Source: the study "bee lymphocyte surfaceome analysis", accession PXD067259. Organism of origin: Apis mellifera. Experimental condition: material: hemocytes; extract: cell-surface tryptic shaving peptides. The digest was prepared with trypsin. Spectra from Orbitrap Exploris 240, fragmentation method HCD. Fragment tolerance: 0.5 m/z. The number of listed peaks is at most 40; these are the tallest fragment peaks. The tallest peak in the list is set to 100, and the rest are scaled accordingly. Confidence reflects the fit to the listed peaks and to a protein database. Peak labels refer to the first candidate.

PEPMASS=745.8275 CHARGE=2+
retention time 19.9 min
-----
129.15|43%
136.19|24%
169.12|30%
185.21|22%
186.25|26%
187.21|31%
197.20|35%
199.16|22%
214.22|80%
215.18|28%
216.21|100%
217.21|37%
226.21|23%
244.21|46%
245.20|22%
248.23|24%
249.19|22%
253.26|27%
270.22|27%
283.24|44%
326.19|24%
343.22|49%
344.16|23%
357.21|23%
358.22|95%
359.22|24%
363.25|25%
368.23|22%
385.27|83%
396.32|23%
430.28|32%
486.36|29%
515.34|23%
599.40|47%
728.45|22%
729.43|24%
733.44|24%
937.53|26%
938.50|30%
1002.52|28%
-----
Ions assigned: y2 248.23, b2 214.22, b3 343.22, y1-H2O 129.15, b2-NH3 197.20, b3-NH3 326.19, a2 186.25
First choice: VNEFGFSGEM[+15.9949]ETK
Estimated confidence: 0.90
Matched intensity: 20%; Backbone bonds with an ion: 3 of 12; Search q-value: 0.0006; Protein's organism: Apis mellifera; Precursor neutral mass: 1489.640 Da